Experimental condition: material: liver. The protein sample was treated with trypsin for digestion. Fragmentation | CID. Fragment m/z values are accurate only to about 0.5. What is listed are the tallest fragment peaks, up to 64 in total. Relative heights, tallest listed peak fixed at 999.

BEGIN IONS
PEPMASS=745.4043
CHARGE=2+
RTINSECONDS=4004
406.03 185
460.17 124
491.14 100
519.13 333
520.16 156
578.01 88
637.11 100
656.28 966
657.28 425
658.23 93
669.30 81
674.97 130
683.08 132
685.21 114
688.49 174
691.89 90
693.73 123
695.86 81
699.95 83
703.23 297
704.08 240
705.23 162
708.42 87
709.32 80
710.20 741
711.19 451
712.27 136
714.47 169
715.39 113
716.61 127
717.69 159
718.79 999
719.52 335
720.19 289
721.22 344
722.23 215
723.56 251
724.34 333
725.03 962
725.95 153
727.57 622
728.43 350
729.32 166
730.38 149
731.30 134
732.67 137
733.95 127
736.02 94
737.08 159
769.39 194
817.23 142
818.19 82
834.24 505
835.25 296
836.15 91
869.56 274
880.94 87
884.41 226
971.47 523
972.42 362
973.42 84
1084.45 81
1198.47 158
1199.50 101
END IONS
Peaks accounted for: 460.17 y4; 656.28 y6 +PV; 769.39 y7 +I; 884.41 y8 +D; 971.47 y9 +S; 1084.45 y10 +I; 1198.47 y11 +N; 406.03 b3 +[+57.0215]-SFN; 519.13 b4 +I; 721.22 b6 +SD; 834.24 b7 +I; 703.23 b6-H2O; 817.23 b7-NH3; 491.14 a4; 520.16 b4+i; 657.28 y6+i; 818.19 b7-NH3+i; 835.25 b7+i; 972.42 y9+i; 1199.50 y11+i
Best match: [+57.0215]-SFNISDIPVTAIR
Confidence: 65%
Alternative assignments: none of these, probability 35%
Neutral mass: 1488.794 Da